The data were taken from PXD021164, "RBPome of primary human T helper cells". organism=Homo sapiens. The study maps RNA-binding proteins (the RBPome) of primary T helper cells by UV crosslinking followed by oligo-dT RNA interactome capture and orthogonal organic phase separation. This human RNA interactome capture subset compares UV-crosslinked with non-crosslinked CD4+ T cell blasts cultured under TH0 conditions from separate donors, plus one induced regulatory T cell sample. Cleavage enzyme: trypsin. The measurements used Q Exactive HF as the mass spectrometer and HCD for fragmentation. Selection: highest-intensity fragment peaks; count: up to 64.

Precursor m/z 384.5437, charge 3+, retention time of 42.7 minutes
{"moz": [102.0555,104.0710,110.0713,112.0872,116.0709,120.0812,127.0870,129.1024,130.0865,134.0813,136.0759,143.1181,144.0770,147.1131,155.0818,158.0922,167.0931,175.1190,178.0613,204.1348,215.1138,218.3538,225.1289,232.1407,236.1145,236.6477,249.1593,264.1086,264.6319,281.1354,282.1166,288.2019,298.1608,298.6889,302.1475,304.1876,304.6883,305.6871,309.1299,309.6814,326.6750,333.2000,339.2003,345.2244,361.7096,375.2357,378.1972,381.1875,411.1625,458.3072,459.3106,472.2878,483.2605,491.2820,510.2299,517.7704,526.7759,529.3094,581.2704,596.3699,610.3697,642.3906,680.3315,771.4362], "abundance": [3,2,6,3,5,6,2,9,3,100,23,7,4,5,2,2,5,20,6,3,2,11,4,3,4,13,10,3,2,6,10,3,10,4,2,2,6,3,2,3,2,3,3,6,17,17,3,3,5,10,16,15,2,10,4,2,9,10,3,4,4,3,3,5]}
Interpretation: VSH(cam)ELGPSLR
Est. probability: 90%
Intensity explained: 27%
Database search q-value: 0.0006
Protein: ATP-dependent RNA helicase DHX30 (DHX30, Q7L2E3)
Location: 503-512
Precursor neutral mass: 1150.609 Da
Order not fixed by the main ion series: none
Peak identities: 102.0555 [imm(E)], 110.0713 [imm(H)], 112.0872 [imm(R-NH3)], 158.0922 [y1-NH3], 175.1190 [y1], 236.6477 [y4 2+], 288.2019 [y2], 375.2357 [y3], 381.1875 [b3], 411.1625 [SH(cam)E internal], 472.2878 [y4], 483.2605 [y8 2+], 510.2299 [b4], 517.7704 [y9-H2O 2+], 526.7759 [y9 2+], 529.3094 [y5], 642.3906 [y6], 680.3315 [b6], 771.4362 [y7]